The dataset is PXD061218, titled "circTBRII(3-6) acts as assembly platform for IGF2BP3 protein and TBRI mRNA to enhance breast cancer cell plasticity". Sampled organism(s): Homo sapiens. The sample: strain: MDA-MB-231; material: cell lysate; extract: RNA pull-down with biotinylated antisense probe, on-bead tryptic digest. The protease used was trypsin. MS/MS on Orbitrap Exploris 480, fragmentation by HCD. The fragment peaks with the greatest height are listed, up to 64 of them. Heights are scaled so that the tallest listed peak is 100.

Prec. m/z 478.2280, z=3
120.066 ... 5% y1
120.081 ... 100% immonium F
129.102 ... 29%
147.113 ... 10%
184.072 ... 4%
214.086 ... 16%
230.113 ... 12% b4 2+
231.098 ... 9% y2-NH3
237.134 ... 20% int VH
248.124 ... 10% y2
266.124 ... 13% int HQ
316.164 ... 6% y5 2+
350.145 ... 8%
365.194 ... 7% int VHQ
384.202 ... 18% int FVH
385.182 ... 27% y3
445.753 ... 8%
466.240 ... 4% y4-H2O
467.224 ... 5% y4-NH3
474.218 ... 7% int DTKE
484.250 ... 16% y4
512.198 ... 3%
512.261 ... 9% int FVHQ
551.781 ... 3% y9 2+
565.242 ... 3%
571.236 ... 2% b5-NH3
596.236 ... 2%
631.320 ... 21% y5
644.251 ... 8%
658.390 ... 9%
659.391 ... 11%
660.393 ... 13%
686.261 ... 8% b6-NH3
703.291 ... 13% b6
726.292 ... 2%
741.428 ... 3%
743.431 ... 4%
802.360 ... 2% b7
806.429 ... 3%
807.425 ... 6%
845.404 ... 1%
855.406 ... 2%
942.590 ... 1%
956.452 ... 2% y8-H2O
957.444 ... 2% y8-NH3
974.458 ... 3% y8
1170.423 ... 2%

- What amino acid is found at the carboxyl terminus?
  It is threonine (T).

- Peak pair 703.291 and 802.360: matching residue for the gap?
  The gap equals 99.069 and corresponds to valine (V), which has a residue mass of 99.068.

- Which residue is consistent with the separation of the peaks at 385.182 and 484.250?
  The difference is 99.068, which corresponds to valine (V), residue mass 99.068.

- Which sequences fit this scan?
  {"NDTKEDVFVHQT": 0.99}

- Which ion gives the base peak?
  The m/z 120.081 peak is immonium F, meaning the immonium ion of phenylalanine.

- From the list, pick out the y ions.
  y1, y2, y3, y4, y5, y8 and y9.

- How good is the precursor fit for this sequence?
  Calculated m/z: 478.2283; error: -0.6 ppm.

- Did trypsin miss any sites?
  No cut occurred after K4, so the count is 1.